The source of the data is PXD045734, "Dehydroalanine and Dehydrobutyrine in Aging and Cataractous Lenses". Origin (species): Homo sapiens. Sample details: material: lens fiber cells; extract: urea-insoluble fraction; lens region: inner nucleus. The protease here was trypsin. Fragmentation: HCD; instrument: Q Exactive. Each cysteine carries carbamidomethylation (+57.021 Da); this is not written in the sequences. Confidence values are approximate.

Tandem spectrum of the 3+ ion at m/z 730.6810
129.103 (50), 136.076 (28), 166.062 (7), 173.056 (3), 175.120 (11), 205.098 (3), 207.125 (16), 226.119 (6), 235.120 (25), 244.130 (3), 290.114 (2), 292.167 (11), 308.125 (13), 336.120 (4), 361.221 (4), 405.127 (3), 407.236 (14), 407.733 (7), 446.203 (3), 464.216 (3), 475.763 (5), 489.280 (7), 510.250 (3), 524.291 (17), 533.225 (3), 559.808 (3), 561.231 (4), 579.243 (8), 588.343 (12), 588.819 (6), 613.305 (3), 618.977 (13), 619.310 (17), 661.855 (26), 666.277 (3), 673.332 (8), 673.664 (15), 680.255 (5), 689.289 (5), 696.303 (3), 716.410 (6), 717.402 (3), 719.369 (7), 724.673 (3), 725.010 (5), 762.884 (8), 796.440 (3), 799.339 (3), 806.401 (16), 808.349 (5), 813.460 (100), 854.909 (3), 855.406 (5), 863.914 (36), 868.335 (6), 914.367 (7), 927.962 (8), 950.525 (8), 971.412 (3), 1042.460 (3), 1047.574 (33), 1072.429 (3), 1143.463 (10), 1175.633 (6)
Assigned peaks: 175.120 y1, 361.221 y3, 489.280 y4, 588.343 y5, 716.410 y6, 813.460 y7, 407.236 y7(2+), 950.525 y8, 475.763 y8(2+), 1047.574 y9, 524.291 y9(2+), 559.808 y10(2+), 1175.633 y11, 661.855 y12(2+), 719.369 y13(2+), 762.884 y14(2+), 806.401 y15(2+), 863.914 y16(2+), 927.962 y17(2+), 618.977 y17(3+), 673.332 y18(3+), 173.056 b2, 336.120 b3, 464.216 b4, 579.243 b5, 666.277 b6, 868.335 b8, 1072.429 b10, 1143.463 b11, 689.289 b13(2+), 796.440 y7-NH3, 854.909 y16-H2O(2+), 855.406 y16-NH3(2+), 446.203 b4-H2O, 561.231 b5-H2O, 308.125 a3, 724.673 p-H2O(3+), 725.010 p-NH3(3+), 205.098 internal FG, 207.125 internal PH-CO, 226.119 internal PQ, 235.120 internal PH, 244.130 internal KD, 292.167 internal YK, 405.127 internal DSSD, 136.076 immonium Y, 619.310 y17(3+) isotope, 673.664 y18(3+) isotope
Peptide matches:
  GDYKDSSDFGAPHPQVQSVR [0.99]
Elemental formula: C94H140N28O33
Calculated mass: 2189.0138 Da
Precursor error: +3.4 ppm
Cleavages seen: 17 of 19
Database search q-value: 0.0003
Observed mass: 2189.021 Da
Order not shown by the fragments: G1-D2, S18-V19